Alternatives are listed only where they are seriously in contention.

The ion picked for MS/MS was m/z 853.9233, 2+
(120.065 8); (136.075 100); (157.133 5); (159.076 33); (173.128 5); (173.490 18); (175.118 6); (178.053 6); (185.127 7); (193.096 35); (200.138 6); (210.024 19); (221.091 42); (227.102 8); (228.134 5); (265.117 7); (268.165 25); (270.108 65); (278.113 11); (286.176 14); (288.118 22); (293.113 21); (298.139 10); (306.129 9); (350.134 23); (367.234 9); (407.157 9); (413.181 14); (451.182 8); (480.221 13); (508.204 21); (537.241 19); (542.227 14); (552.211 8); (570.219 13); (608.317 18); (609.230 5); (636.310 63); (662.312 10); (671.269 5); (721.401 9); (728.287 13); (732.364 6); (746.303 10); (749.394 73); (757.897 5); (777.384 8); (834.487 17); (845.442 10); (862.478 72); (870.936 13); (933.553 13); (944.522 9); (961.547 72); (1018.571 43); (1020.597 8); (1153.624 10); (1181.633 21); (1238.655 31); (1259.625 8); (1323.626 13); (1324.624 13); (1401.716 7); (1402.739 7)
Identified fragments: y1 120.065; y3 306.129; y7 746.303; b2 228.134; b4 480.221; b5 537.241; b6 636.310; b7 749.394; b8 862.478; b9 961.547; b10 1018.571; b11 1181.633; b12 1238.655; b13 1401.716; y2-H2O 159.076; y3-H2O 288.118; y4-H2O 451.182; y5-H2O 508.204; y6-H2O 671.269; y7-H2O 728.287; b7-NH3 732.364; b9-NH3 944.522; a2 200.138; a6 608.317; a7 721.401; a8 834.487; a9 933.553; int. GY-CO 193.096; int. GY 221.091; int. YE-CO 265.117; int. GYG 278.113; int. YE 293.113; int. GYE 350.134; int. GYEG 407.157; Imm-Y 136.075
Best candidate: NLDHGVLLVGYGYEGT (prob. 99%)
Modifications: none | Formula: C77H115N19O25 | Precursor mass error: +0.5 ppm | Intensity explained: 71% | Bond coverage: 12 of 15 | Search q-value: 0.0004 | Source protein: Procathepsin L (Ctsl, P06797) | Species: Mus musculus | Order taken from the database: N1-L2, D3-H4, E14-G15

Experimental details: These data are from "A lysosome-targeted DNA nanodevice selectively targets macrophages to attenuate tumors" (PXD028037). Derived from Mus musculus. Digestion of the proteins employed trypsin. Data were collected with HCD fragmentation on Orbitrap Fusion Lumos.